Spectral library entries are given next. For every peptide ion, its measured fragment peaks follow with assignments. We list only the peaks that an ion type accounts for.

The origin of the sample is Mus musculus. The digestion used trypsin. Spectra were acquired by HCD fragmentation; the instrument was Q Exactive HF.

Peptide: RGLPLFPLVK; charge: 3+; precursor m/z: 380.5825
120.081 999 immonium F
129.102 115 y1-H2O+
130.087 52 y1-NH3+
147.113 119 y1+
183.149 101 int LP-CO
211.144 287 int LP
212.638 53 b4++
214.129 15 b2+
228.172 14 y2-H2O+
228.663 140 y4++
245.129 15 int FP
246.181 184 y2+
299.219 94 a3+
310.214 88 int PLV
327.214 568 b3+
358.214 20 int PLF
359.267 49 y3+
424.268 43 b4+
456.318 358 y4+
509.356 305 a5+
537.352 536 b5+
603.391 108 y5+
656.423 50 a6+
684.421 50 b6+
716.470 15 y6+
Confidence in the match: very strong, 99%